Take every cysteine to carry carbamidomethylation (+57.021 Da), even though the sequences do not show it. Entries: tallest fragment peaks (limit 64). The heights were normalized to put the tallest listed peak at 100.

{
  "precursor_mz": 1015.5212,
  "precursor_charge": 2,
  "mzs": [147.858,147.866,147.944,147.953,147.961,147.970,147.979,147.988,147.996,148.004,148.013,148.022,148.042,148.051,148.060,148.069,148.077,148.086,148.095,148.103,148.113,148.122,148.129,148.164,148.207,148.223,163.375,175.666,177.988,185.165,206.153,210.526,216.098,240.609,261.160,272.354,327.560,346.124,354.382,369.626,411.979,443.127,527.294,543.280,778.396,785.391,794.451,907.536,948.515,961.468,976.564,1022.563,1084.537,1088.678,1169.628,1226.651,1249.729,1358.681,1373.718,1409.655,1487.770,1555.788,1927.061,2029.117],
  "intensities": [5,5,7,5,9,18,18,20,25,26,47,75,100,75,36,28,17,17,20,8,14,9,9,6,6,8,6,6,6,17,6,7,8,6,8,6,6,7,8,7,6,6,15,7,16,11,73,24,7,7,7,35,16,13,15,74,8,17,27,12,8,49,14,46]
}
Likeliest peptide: LVSQDNFGFDLPAVEAATK(+8) (90%)
Mods: a heavy SILAC label on K19; Formula: C85[13C]6H140N20[15N]2O30; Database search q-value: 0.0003; From protein: Spectrin beta chain, non-erythrocytic 1 (SPTBN1, Q01082); Protein's organism: Homo sapiens; Measured neutral mass: 2029.028 Da; Order not shown by the fragments: L1-D5, P12-V14, E15-K19
Fragment ions:
- y5, 527.294
- y8, 794.451
- y9, 907.536
- y10, 1022.563
- y11, 1169.628
- y12, 1226.651
- y13, 1373.718
- y14, 1487.770
- b5, 543.280
- a2, 185.165

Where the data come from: The material is from Homo sapiens. Conditions of this sample: strain: Jurkat T cells with heavy-labelled Raji B cells; material: PD-1-OST affinity-purified complexes from cell lysate; extract: Strep-Tactin affinity purification. Digestion enzyme: trypsin. Instrument | Orbitrap Fusion Lumos. These are deconvoluted peaks, so an ion of higher charge, the precursor included, can appear at its 1+ m/z.